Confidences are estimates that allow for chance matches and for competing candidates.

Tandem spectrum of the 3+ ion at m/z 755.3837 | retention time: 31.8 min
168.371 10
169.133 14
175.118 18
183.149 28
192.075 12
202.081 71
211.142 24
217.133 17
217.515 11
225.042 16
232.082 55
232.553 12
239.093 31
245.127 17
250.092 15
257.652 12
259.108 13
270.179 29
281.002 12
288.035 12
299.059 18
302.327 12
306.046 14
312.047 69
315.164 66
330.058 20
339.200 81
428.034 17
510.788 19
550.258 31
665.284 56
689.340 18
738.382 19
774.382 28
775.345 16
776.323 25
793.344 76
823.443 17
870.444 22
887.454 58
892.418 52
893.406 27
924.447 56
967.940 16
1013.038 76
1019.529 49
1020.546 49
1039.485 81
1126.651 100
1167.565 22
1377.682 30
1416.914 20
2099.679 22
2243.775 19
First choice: SNLVGM(+15.99)GVLPLQFVQDGW(+31.99)QK (prob. 85%)
Molecular formula: C101H158N26O31S; Mass error: -0.6 ppm; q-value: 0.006; Source protein: Aconitate hydratase (acnA, A0A0H3CE29); Protein's organism: Caulobacter vibrioides; Observed mass: 2263.129 Da; Order taken from the database: S1-N2, V4-V8, P10-L11, G17-K20
Fragment assignments: {"int. PLQ": 339.20, "y8": 1039.49, "y6": 793.34, "b2": 202.08, "b3": 315.16, "b9": 887.45, "y5": 665.28, "y7": 892.42, "y4": 550.26, "y11": 1377.68, "int. LVG": 270.18, "b8": 774.38, "y6-NH3": 776.32, "b9-NH3": 870.44, "y9": 1167.57, "y11²⁺": 689.34, "y6-H2O": 775.35}

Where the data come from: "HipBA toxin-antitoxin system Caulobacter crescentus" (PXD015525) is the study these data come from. Sample species: Caulobacter vibrioides NA1000. Protease for the digest: trypsin. MS instrument: Q Exactive | fragmentation: HCD.